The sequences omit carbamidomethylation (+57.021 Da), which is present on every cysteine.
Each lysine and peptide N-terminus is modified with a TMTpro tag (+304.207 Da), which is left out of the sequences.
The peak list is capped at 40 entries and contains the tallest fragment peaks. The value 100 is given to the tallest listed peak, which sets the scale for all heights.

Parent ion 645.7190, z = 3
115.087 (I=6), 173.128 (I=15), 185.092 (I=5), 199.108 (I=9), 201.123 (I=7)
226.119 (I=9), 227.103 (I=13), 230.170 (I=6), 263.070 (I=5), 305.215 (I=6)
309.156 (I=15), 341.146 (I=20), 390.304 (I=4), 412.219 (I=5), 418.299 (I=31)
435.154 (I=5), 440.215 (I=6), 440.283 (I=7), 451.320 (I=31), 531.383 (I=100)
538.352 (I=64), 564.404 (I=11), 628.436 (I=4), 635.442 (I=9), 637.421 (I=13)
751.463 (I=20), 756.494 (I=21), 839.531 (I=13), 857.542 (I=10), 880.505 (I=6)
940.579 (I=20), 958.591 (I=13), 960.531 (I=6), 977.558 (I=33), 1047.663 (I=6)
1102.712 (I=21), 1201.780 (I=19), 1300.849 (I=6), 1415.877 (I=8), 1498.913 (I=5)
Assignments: 199.108 (int. TP); 226.119 (int. PQ); 227.103 (int. PE); 305.215 (intact tag); 341.146 (int. PEN); 390.304 (a1); 418.299 (b1); 440.215 (int. PENV); 451.320 (y1); 531.383 (b2); 538.352 (y2); 628.436 (b3); 637.421 (y3); 751.463 (y4); 756.494 (b4); 839.531 (b5-H2O); 857.542 (b5); 880.505 (y5); 940.579 (b6-H2O); 958.591 (b6); 960.531 (y6-NH3); 977.558 (y6)
Shortlist:
#1 LLPQTTPENVSK [0.99]
Precursor mass error: +0.9 ppm
Share of listed intensity explained: 74%
Bonds covered: 11 of 11
Protein: F-actin monooxygenase (Mical3, A0A8I6A4K7)
Location: 447-458

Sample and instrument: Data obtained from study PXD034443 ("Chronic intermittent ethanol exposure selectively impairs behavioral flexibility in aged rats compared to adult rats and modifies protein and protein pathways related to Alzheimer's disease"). The specimen is from Rattus norvegicus. The sample: material: hippocampus; time: young adult (8 weeks old at start); tmt mix: ethanol gavage and water gavage rats; fraction: 10. Cleavage enzyme: trypsin. Spectra were acquired on Q Exactive HF.